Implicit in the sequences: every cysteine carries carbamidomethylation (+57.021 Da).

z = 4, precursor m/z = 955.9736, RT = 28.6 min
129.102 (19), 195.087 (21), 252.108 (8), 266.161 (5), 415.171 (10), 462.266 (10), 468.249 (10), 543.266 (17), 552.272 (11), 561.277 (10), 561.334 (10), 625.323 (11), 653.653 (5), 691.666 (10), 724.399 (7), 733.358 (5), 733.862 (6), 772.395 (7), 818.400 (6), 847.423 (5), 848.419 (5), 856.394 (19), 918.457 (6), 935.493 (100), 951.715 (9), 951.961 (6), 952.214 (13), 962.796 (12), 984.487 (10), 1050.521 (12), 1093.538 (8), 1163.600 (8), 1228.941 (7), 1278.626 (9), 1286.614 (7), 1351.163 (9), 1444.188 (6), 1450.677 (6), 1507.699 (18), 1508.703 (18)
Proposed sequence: HGGYKPTDKHKTDLNHENLKGGDDLDPNYVLSSR
Estimated probability: 0.99
Mods: none; Formula: C164H254N50O56; Calculated monoisotopic mass: 3819.8565 Da; Error: +2.3 ppm; Backbone bonds with an ion: 21 of 33; Organism: Homo sapiens; Order not fixed by the main ion series: H1-G2, P6-D8, T12-D13, L14-E17, G22-D23, P27-N28, L31-R34
Peak assignments: 462.266 y4, 561.334 y5, 724.399 y6, 935.493 y8, 468.249 y8++, 1050.521 y9, 1163.600 y10, 1278.626 y11, 1450.677 y13, 1507.699 y14, 818.400 y15++, 1286.614 y23++, 195.087 b2, 252.108 b3, 415.171 b4, 543.266 b5, 856.394 b8, 984.487 b9, 561.277 b10++, 625.323 b11++, 733.358 b13++, 653.653 b17+++, 691.666 b18+++, 1093.538 b19++, 848.419 b23+++, 962.796 b26+++, 918.457 y8-NH3, 552.272 b10-H2O++, 951.715 precursor-NH3++++, 266.161 KH internal, 733.862 b13++ isotope, 951.961 precursor-NH3++++ isotope, 952.214 precursor-NH3++++ 2nd isotope, 1508.703 y14 isotope

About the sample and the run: This sample is of Homo sapiens origin. The sample: clinical group: histologically normal; time: fetal; material: heart; extract: basic reversed-phase peptide fractionation; method: basic reversed-phase fractionation, LTQ Orbitrap Elite; fraction: 21. Peptides were produced with trypsin as the protease. Which fragmentation method? HCD.